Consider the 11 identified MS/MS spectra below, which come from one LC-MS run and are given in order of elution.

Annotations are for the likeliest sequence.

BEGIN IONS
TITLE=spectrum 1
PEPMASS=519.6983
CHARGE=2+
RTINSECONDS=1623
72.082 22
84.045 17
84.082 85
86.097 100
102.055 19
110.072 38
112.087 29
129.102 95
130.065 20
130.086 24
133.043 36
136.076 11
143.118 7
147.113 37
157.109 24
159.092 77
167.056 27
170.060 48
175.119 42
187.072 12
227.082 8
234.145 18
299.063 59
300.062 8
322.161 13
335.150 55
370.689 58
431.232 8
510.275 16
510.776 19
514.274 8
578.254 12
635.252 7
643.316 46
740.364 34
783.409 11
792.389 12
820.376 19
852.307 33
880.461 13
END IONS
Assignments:
175.119  y(1)
335.150  y(2)
635.252  y(5)
852.307  y(7)
157.109  y(1)-18
84.045  Imm-Q-17
112.087  Imm-R-17
133.043  Imm-C(cam)
159.092  Imm-W
Plausible peptides:
- WGC[Carbamidomethyl]QGDC[Carbamidomethyl]R, secure, 98%

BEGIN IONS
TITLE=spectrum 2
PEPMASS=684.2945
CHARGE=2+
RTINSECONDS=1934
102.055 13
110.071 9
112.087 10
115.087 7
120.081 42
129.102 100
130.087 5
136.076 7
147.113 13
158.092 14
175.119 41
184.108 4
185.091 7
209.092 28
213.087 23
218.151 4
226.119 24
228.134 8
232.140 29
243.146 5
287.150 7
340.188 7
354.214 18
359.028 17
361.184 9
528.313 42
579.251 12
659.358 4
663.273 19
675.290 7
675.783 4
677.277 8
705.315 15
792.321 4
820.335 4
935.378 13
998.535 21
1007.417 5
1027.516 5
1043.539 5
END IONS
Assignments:
175.119  y(1)
232.140  y(2)
361.184  y(3)
705.315  y(6)
820.335  y(7)
935.378  y(8)
663.273  b(5)
1007.417  b(8)
158.092  y(1)-17
102.055  a(1)
675.290  prec-18(2+)
675.783  prec-17(2+)
112.087  Imm-R-17
120.081  Imm-F
Plausible peptides:
- [Acetyl]-SFRDDNTEEGR, secure, 99%
Organism: Arabidopsis thaliana

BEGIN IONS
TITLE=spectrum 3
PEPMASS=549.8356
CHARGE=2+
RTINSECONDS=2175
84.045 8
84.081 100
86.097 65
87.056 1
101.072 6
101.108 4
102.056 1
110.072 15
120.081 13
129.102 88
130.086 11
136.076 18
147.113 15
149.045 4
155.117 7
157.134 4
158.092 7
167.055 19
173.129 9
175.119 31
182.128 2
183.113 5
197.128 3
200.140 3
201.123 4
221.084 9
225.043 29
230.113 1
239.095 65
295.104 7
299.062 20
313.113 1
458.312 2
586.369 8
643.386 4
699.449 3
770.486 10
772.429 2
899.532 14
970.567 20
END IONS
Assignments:
175.119  y(1)
458.312  y(4)
586.369  y(5)
699.449  y(6)
770.486  y(7)
899.532  y(8)
970.567  y(9)
200.140  b(2)
158.092  y(1)-17
182.128  b(2)-18
183.113  b(2)-17
101.108  a(1)
84.045  Imm-E-18
84.081  Imm-K-17
86.097  Imm-L/I
101.072  Imm-Q
102.056  Imm-E
Plausible peptides:
- KAEAIQVLAR, secure, 99%

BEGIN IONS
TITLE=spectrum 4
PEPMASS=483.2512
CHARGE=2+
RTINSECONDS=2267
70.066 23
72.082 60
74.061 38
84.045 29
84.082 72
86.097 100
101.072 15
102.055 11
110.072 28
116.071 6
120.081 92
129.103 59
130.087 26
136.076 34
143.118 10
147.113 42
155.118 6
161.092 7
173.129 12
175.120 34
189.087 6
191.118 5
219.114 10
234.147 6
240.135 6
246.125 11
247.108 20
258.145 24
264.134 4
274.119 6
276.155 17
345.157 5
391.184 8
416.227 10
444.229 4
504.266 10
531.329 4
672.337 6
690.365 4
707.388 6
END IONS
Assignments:
147.113  y(1)
276.155  y(2)
391.184  y(3)
504.266  y(4)
129.103  y(1)-18
130.087  y(1)-17
258.145  y(2)-18
274.119  b(2)-18
345.157  b(3)-18
444.229  b(4)-18
672.337  b(6)-18
101.072  a(1)
264.134  a(2)
72.082  Imm-V
84.045  Imm-E-18
84.082  Imm-K-17
86.097  Imm-L/I
102.055  Imm-E
136.076  Imm-Y
Plausible peptides:
- QYAVLDEK, secure, 99%

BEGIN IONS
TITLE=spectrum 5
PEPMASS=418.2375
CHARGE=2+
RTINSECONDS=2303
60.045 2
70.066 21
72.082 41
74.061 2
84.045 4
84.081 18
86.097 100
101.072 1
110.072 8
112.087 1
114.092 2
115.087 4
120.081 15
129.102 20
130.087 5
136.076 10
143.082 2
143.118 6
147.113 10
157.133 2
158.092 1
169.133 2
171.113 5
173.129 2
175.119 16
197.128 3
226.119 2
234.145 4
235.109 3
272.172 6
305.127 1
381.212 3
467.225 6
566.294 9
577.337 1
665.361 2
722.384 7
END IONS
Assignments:
175.119  y(1)
467.225  y(3)
566.294  y(4)
665.361  y(5)
722.384  y(6)
171.113  b(2)
158.092  y(1)-17
143.118  a(2)
72.082  Imm-V
84.045  Imm-E-18
86.097  Imm-L/I
112.087  Imm-R-17
136.076  Imm-Y
Plausible peptides:
- LGVVYER, secure, 99%
Organism: Arabidopsis thaliana

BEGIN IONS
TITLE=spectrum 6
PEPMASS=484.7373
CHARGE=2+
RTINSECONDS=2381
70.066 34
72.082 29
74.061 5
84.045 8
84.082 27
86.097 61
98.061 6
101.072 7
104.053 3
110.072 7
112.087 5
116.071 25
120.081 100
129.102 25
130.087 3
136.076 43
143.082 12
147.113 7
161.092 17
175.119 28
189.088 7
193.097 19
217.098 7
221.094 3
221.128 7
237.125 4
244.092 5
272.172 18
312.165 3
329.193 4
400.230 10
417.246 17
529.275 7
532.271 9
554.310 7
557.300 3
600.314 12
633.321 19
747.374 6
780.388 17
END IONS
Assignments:
175.119  y(1)
417.246  y(3)
532.271  y(4)
633.321  y(5)
780.388  y(6)
189.088  b(2)
161.092  a(2)
74.061  Imm-T
84.045  Imm-E-18
86.097  Imm-L/I
112.087  Imm-R-17
120.081  Imm-F
Plausible peptides:
- STFTDIER, secure, 99%

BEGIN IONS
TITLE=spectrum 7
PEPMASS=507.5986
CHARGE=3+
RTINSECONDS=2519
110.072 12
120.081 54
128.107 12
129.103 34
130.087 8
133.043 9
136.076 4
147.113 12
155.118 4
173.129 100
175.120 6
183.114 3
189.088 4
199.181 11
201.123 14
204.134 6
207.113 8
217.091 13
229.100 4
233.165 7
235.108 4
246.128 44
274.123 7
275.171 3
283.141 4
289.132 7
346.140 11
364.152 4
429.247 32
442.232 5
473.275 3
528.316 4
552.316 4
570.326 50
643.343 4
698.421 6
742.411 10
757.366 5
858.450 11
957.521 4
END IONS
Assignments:
147.113  y(1)
204.134  y(2)
275.171  y(3)
473.275  y(5)
570.326  y(6)
698.421  y(7)
858.450  y(8)
957.521  y(9)
201.123  b(2)
129.103  y(1)-18
130.087  y(1)-17
552.316  y(6)-18
183.114  b(2)-18
173.129  a(2)
207.113  internal FS-28
235.108  internal FS
289.132  internal C[Carbamidomethyl]K
346.140  internal FSE-18
364.152  internal FSE
120.081  Imm-F
133.043  Imm-C(cam)
Plausible peptides:
- TVFSEVC[Carbamidomethyl]KPPTAGK, secure, 99%

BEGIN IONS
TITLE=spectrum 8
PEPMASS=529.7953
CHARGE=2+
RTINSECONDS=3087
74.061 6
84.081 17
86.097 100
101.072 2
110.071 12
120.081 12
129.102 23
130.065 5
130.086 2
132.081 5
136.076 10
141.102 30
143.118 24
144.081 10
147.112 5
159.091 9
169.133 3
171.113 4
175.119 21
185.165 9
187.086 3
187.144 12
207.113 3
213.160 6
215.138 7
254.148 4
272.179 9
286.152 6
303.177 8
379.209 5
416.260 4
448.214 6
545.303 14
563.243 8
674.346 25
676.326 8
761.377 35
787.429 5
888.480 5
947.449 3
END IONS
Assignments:
175.119  y(1)
303.177  y(2)
416.260  y(3)
545.303  y(4)
674.346  y(5)
787.429  y(6)
888.480  y(7)
171.113  b(2)
286.152  y(2)-17
254.148  b(3)-18
143.118  a(2)
187.144  internal LT-28
215.138  internal LT
74.061  Imm-T
86.097  Imm-L/I
101.072  Imm-Q
Plausible peptides:
- GLTLEEIQR, secure, 99%

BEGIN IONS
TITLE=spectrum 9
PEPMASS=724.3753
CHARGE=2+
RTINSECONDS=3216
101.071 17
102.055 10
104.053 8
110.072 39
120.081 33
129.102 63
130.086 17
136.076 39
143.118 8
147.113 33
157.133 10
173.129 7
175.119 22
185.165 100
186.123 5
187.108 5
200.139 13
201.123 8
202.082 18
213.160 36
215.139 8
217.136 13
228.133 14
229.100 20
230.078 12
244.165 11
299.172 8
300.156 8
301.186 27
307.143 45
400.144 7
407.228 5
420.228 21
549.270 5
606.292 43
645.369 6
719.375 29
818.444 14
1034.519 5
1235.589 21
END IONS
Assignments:
147.113  y(1)
307.143  y(2)
420.228  y(3)
549.270  y(4)
606.292  y(5)
719.375  y(6)
818.444  y(7)
1034.519  y(9)
1235.589  y(11)
213.160  b(2)
129.102  y(1)-18
130.086  y(1)-17
185.165  a(2)
187.108  internal VS
202.082  internal SN
300.156  internal IGE
102.055  Imm-E
Plausible peptides:
- IVSNSEVIGEIC[Carbamidomethyl]K, secure, 99%

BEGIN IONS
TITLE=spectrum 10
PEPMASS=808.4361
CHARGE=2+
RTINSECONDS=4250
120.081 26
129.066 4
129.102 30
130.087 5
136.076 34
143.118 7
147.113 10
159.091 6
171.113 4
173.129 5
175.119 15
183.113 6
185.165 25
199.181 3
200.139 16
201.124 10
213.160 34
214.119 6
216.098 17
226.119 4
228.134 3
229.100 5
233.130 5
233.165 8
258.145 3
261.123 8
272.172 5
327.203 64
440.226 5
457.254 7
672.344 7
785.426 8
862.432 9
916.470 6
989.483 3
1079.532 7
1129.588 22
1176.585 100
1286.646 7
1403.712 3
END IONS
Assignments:
175.119  y(1)
457.254  y(4)
672.344  y(6)
785.426  y(7)
916.470  y(8)
1079.532  y(9)
1176.585  y(10)
1403.712  y(12)
213.160  b(2)
327.203  b(3)
440.226  y(4)-17
185.165  a(2)
200.139  internal NI-28
214.119  internal VN
216.098  internal NT
226.119  internal PQ
228.134  internal NI
233.130  internal PY-28
261.123  internal PY
136.076  Imm-Y
Plausible peptides:
- IVNIPYMLNTPQGR, secure, 99%

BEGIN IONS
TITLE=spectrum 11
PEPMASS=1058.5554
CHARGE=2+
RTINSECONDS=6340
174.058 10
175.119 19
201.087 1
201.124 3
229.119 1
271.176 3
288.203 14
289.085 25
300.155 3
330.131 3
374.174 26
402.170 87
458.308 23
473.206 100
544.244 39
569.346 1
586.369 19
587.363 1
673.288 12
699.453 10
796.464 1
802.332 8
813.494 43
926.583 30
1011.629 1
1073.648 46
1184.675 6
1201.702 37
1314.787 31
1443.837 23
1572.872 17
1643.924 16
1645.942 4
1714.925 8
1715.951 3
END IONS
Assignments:
175.119  y(1)
288.203  y(2)
458.308  y(4)
586.369  y(5)
699.453  y(6)
813.494  y(7)
926.583  y(8)
1073.648  y(9)
1201.702  y(10)
1314.787  y(11)
1443.837  y(12)
1572.872  y(13)
1643.924  y(14)
174.058  b(1)
289.085  b(2)
402.170  b(3)
473.206  b(4)
544.244  b(5)
673.288  b(6)
802.332  b(7)
271.176  y(2)-17
569.346  y(5)-17
796.464  y(7)-17
1184.675  y(10)-17
374.174  a(3)
201.087  internal AE
201.124  internal DL-28
229.119  internal DL
300.155  internal DLA
330.131  internal AEE
Plausible peptides:
- [Acetyl]-MDLAAEELQFLNIQGILR, secure, 99%
Organism: Arabidopsis thaliana

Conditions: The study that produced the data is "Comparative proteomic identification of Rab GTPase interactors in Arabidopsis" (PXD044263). In terms of species, the sample is from Arabidopsis thaliana. The sample: strain: Col-0; material: roots; treatment: naphthyl acetic acid; dose: 5 µM; time: 3 days after treatment (17 days growth); medium: 0.3x Murashige and Skoog, 1% sucrose, liquid; extract: anti-GFP co-immunoprecipitation of crosslinked microsomes. Protease used: trypsin. Instrument = Q Exactive.